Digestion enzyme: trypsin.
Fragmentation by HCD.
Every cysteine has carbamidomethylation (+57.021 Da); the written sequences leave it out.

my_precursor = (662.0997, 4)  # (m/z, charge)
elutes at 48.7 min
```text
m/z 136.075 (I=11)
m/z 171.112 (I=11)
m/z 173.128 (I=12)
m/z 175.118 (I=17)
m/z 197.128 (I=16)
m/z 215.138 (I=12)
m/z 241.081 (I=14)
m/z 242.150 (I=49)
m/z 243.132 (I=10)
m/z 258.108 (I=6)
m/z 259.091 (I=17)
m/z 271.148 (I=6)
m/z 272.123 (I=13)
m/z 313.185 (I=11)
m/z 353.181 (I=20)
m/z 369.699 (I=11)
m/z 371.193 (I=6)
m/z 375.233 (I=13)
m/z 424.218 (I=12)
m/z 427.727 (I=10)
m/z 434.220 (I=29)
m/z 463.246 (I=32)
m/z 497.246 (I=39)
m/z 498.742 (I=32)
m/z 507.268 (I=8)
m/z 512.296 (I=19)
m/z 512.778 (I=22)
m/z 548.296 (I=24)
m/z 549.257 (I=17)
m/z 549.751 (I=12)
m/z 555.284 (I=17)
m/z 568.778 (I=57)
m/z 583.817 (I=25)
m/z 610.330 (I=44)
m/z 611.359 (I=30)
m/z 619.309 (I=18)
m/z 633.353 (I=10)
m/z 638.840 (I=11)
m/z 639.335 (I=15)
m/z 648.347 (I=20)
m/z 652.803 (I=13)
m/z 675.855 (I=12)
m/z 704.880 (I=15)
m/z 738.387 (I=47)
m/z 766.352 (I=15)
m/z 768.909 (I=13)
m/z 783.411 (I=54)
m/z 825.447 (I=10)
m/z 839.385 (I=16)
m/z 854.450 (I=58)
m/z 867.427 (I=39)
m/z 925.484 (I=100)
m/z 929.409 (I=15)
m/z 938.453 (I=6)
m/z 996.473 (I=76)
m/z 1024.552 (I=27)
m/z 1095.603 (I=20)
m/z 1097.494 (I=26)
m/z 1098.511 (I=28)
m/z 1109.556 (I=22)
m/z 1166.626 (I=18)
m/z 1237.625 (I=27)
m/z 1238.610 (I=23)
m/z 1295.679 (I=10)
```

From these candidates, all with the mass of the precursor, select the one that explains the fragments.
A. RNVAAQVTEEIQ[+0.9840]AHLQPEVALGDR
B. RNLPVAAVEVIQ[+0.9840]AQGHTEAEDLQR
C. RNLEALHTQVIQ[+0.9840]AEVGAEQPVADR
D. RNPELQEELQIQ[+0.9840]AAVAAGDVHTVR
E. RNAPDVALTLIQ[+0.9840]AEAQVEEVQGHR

D = RNPELQEELQIQ[+0.9840]AAVAAGDVHTVR.

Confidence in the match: near certain
Interpreted peaks: 171.112 -> int(AV), 175.118 -> y(1), 215.138 -> int(EL-CO), 241.081 -> int(EE-H2O), 242.150 -> int(LQ), 243.132 -> int(EL), 258.108 -> int(QE), 259.091 -> int(EE), 271.148 -> b(2), 272.123 -> int(Q[+0.9840]AA), 313.185 -> int(AAVA), 353.181 -> int(ELQ-H2O), 369.699 -> b(6)^2, 371.193 -> int(ELQ), 375.233 -> y(3), 427.727 -> y(8)^2, 434.220 -> b(7)^2, 463.246 -> y(9)^2, 497.246 -> b(4), 498.742 -> b(8)^2, 512.296 -> y(4), 512.778 -> y(10)^2, 548.296 -> y(11)^2, 555.284 -> b(9)^2, 583.817 -> y(12)^2, 610.330 -> b(5), 611.359 -> y(5), 619.309 -> b(10)^2, 639.335 -> y(13)-H2O^2, 648.347 -> y(13)^2, 675.855 -> b(11)^2, 704.880 -> y(14)^2, 738.387 -> b(6), 768.909 -> y(15)^2, 783.411 -> y(7), 825.447 -> y(16)^2, 854.450 -> y(8), 867.427 -> b(7), 925.484 -> y(9), 996.473 -> b(8), 1024.552 -> y(10), 1095.603 -> y(11), 1109.556 -> b(9), 1166.626 -> y(12), 1237.625 -> b(10), 1295.679 -> y(13)